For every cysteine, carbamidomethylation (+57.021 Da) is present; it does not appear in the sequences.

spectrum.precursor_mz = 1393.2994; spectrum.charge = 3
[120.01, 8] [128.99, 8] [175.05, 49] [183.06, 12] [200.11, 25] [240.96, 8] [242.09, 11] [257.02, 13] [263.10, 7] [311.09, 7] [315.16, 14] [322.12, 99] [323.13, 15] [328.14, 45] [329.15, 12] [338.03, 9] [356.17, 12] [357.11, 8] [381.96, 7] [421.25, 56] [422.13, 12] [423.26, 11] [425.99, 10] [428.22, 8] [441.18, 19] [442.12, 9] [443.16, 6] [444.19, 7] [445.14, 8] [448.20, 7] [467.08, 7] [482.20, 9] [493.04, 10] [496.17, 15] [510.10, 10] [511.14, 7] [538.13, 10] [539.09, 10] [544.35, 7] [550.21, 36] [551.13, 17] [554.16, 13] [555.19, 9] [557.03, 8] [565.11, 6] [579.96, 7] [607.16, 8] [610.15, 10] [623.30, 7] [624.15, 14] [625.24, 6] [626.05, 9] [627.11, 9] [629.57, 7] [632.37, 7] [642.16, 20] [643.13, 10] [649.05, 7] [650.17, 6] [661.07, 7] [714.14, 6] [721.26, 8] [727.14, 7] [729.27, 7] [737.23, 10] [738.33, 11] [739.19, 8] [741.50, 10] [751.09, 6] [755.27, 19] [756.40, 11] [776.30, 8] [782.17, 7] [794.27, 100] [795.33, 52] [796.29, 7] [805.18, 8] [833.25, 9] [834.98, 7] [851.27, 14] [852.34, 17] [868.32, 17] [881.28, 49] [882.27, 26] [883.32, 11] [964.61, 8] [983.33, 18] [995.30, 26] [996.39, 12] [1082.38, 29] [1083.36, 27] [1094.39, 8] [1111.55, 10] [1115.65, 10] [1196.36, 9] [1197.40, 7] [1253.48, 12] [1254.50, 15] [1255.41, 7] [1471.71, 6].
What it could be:
1. AQQLNSLLDQQEGFGGGGGGNNSTFDNFAGNSNSPFEVFR (confidence 0.99)
Molecular formula: C179H261N53O64
Calculated mass: 4176.8798 Da
Precursor error: -0.8 ppm
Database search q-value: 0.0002
Order not fixed by the main ion series: A1-Q2, N5-S6, Q11-S23, T24-N27, F28-A29, P35-F36
Assignments:
| m/z | ion |
|---|---|
| 120.01 | imm F |
| 175.05 | y1 |
| 200.11 | b2 |
| 311.09 | b3-NH3 |
| 322.12 | y2 |
| 328.14 | b3 |
| 421.25 | y3 |
| 422.13 | y3 M+1 |
| 441.18 | b4 |
| 538.13 | b5-NH3 |
| 550.21 | y4 |
| 551.13 | y4 M+1 |
| 624.15 | b6-H2O |
| 642.16 | b6 |
| 643.13 | b6 M+1 |
| 737.23 | b7-H2O |
| 738.33 | b7-NH3 |
| 755.27 | b7 |
| 756.40 | b7 M+1 |
| 776.30 | y6-H2O |
| 794.27 | y6 |
| 795.33 | y6 M+1 |
| 851.27 | b8-NH3 or y15²⁺ |
| 868.32 | b8 |
| 881.28 | y7 |
| 882.27 | y7 M+1 |
| 983.33 | b9 |
| 995.30 | y8 |
| 996.39 | y8 M+1 |
| 1082.38 | y9 |
| 1094.39 | b10-NH3 |
| 1111.55 | b10 |
| 1115.65 | b23²⁺ |
| 1196.36 | y10 |
| 1197.40 | y10 M+1 |
| 1253.48 | y11 |
| 1471.71 | y13 |

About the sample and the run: Species listed for the study: Drosophila melanogaster and Homo sapiens. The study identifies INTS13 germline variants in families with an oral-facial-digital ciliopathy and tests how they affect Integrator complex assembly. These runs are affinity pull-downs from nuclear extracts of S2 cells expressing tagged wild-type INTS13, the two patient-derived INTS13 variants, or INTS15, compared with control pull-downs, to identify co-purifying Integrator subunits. Protease: trypsin. Data were collected on Orbitrap Fusion. Fragment masses are of low resolution, good to about 0.5 m/z.